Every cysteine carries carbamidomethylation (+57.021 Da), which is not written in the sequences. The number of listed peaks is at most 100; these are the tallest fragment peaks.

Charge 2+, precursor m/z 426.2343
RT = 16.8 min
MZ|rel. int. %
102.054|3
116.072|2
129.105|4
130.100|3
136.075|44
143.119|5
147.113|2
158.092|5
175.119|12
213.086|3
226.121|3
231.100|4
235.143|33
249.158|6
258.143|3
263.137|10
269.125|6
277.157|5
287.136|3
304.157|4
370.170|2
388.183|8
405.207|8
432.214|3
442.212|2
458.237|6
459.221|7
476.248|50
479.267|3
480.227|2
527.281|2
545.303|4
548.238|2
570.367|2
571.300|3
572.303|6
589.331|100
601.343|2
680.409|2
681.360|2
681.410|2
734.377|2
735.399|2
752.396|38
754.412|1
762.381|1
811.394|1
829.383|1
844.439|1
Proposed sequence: VYLATER [very high, 99%]
Chemical formula: C38H62N10O12
Precursor error: -1.0 ppm
Bond coverage: 6 of 6
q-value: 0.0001
From protein: Dynein axonemal heavy chain 17 (DNAH17, A0A5F9D8M1)
Position in protein: 2167-2173
Species: Oryctolagus cuniculus
Fragment matches: 102.054 imm E, 136.075 imm Y, 158.092 y1-NH3, 175.119 y1, 235.143 a2, 249.158 int YL-CO, 263.137 b2, 277.157 int YL, 287.136 y2-NH3, 304.157 y2, 388.183 y3-NH3, 405.207 y3, 458.237 y4-H2O, 459.221 y4-NH3, 476.248 y4, 572.303 y5-NH3, 589.331 y5, 734.377 y6-H2O, 752.396 y6

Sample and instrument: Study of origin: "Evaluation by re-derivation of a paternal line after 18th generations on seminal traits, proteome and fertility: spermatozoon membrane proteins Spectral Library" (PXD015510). Sample source (organism): Oryctolagus cuniculus cuniculus. Pooled sperm membrane protein extracts resolved by 1D SDS-PAGE, 5 gel slices in-gel trypsin digested; nanoLC C18 30-min gradient on TripleTOF 5600, data-dependent acquisition for SWATH spectral library. Digestion: trypsin. Analysis was carried out on TripleTOF 5600.